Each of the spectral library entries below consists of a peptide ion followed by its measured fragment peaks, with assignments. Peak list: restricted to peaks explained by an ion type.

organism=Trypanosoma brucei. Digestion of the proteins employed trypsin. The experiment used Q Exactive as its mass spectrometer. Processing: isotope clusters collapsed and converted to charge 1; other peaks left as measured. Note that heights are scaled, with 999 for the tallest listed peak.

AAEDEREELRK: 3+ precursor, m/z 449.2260
102.055 -- 78 <imm. E>
115.087 -- 507 <a2>
129.102 -- 79 <y1-H2O>
143.082 -- 246 <b2>
147.113 -- 26 <y1>
173.092 -- 49 <AE-CO internal>
201.087 -- 37 <AE internal>
415.746 -- 64 <y6++>
416.299 -- 92 <y3>
471.262 -- 70 <y7-H2O++>
544.238 -- 40 <EREE internal>
674.384 -- 35 <y5>
942.508 -- 104 <y7-NH3>
959.528 -- 749 <y7>
1185.583 -- 323 <y9-H2O>
1203.597 -- 999 <y9>
1256.615 -- 92 <y10-H2O>
1274.634 -- 860 <y10>
Est. probability: 90%